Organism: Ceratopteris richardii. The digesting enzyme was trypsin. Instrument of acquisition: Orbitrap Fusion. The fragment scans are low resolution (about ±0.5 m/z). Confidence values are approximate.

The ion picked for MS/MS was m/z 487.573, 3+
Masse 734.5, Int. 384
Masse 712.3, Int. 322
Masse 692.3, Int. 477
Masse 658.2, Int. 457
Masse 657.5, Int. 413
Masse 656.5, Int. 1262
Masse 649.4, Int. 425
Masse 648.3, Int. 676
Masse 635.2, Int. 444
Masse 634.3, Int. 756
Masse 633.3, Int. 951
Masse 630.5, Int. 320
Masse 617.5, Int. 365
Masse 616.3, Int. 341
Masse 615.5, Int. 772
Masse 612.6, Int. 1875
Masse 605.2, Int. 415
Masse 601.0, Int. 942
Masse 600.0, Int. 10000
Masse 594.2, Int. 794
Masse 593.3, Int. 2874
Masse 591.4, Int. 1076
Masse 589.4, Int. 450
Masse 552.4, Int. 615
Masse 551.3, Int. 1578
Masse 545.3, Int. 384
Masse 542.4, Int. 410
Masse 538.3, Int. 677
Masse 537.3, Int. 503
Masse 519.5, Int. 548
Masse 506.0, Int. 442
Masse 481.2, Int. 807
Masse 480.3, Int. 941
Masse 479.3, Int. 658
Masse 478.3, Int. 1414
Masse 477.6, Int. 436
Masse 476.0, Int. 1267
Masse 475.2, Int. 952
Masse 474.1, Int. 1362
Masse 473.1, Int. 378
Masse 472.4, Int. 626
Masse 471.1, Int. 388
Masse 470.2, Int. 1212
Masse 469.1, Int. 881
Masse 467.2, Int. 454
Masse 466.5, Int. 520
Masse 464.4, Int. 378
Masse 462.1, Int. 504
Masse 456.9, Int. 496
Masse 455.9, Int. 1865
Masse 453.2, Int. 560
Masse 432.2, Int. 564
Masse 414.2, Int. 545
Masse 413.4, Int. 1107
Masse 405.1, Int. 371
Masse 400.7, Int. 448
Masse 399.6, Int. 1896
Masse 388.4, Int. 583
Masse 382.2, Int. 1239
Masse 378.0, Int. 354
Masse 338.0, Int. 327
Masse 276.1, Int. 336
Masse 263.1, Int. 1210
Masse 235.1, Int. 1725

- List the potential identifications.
  DFDKEFQYLQK
Estimated probability: 0.99

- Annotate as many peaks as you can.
  551.3: y4+, 600.0: y9++, 263.1: b2+, 455.9: b7++, 235.1: a2+, 478.3: y7++ or a4+, 552.4: y4+ iso1

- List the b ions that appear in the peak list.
  b2 and b7.

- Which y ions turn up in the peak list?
  y4 and y9.

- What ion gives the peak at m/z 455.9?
  m/z 455.9 corresponds to b7++, i.e. the first 7 residues (DFDKEFQ), charge 2+.

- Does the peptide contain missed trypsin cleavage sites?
  It contains 1, located after K4.